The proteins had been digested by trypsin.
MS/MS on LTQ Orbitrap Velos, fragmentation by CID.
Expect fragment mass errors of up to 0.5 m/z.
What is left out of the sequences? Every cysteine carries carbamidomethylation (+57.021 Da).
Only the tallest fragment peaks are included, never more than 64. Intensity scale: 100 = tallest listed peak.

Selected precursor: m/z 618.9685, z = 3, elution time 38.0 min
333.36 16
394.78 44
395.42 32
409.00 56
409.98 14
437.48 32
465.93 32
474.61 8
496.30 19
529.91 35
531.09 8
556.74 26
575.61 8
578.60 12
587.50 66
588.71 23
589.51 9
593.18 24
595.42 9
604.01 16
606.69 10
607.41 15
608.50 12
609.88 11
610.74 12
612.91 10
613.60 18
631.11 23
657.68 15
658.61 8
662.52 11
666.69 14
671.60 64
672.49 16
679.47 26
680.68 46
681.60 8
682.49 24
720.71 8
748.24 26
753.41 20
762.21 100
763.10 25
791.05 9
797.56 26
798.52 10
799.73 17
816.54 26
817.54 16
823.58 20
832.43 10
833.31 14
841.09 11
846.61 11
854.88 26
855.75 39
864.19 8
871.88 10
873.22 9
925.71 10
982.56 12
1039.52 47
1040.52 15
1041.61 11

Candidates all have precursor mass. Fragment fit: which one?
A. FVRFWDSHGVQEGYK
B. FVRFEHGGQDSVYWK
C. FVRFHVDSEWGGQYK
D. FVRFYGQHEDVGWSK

Answer: B

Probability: 0.99
Fragment annotation:
mz,ion
333.36,y2+
409.00,b6++
437.48,b7++
465.93,b8++
496.30,y3+
529.91,b9++
587.50,b10++
595.42,y4+
631.11,b11++
671.60,b12-H2O++
679.47,b5+
680.68,b12++
682.49,y5+
762.21,b13++
797.56,y6+
816.54,b6+
817.54,b6+ M+1
982.56,y8+
1039.52,y9+
1040.52,y9+ M+1